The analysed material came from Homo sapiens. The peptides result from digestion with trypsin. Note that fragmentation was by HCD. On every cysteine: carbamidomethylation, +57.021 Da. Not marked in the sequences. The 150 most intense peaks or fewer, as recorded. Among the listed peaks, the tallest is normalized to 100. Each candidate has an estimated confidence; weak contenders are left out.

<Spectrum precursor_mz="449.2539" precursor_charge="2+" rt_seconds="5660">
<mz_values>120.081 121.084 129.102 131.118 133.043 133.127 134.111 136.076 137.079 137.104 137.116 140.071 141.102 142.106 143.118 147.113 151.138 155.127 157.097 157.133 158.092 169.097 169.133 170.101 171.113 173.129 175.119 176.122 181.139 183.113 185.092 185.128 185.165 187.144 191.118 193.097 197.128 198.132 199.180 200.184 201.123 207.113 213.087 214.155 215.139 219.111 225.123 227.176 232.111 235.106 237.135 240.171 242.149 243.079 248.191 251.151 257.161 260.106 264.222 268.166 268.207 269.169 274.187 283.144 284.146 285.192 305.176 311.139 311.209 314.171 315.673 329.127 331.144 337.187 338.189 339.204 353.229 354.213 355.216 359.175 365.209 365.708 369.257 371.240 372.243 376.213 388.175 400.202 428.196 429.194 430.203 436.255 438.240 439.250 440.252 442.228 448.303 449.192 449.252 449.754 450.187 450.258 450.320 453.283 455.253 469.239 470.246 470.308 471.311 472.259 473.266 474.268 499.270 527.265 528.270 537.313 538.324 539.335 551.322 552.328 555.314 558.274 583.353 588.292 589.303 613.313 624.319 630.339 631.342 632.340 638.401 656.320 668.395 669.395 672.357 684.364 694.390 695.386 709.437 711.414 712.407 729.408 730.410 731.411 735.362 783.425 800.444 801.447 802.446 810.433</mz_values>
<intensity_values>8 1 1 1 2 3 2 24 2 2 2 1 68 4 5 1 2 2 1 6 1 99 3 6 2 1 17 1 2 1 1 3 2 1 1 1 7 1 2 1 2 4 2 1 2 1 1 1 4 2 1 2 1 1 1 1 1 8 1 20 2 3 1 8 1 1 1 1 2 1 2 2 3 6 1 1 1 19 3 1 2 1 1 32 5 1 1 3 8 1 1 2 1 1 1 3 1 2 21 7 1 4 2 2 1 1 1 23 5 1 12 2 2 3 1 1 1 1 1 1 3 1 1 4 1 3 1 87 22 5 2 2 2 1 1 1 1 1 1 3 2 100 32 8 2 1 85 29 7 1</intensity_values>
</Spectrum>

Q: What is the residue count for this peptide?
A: Peptide length = 8 residues.

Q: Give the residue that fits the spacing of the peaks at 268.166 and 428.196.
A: gap=160.030; residue=cysteine (C) with carbamidomethylation; residue mass=160.031

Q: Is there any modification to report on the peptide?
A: No modifications to list.

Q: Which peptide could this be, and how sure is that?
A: PAVCVPVR
Confidence: firm, 99%
Lower-ranked matches: none found

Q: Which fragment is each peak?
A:
- y6, 729.408
- b2, 169.097
- y5, 630.339
- y7, 800.444
- a2, 141.102
- y3, 371.240
- y6 13C, 730.410
- y7 13C, 801.447
- y4, 470.308
- y5 13C, 631.342
- precursor^2, 449.252
- b3, 268.166
- y3-NH3, 354.213
- y1, 175.119
- b4, 428.196
- y6 13C2, 731.411
- internal-VC, 260.106
- precursor^2 13C, 449.754
- y7 13C2, 802.446
- internal-VP, 197.128
- b2 13C, 170.101
- y5 13C2, 632.340
- y4 13C, 471.311
- y3 13C, 372.243
- internal-AV-CO, 143.118
- internal-VC-CO, 232.111
- precursor^2 13C2, 450.258
- a2 13C, 142.106
- a4, 400.202
- b5, 527.265
- y3-NH3 13C, 355.216
- b3 13C, 269.169
- internal-VP-CO, 169.133
- internal-AVC, 331.144
- y5-NH3, 613.313
- y6^2, 365.209
- a3, 240.171
- internal-AV, 171.113
- y5^2, 315.673
- y4-NH3, 453.283
- a5, 499.270
- immonium C(cam), 133.043
- internal-VCV, 359.175
- y1-NH3, 158.092
- precursor-H2O^2, 440.252
- y3-H2O, 353.229
- internal-VP 13C, 198.132
- y2, 274.187
- y7-NH3, 783.425
- y2-NH3, 257.161
- b5 13C, 528.270
- y1 13C, 176.122
- y6^2 13C, 365.708
- b6, 624.319

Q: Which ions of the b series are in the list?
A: b2, b3, b4, b5 and b6.

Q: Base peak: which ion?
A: At m/z 729.408 the ion is y6, which denotes the last 6 residues (VCVPVR), charge 1+.

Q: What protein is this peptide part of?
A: Keratin-associated protein 12-1 (KRTAP12-1, P59990), residues 42 to 49.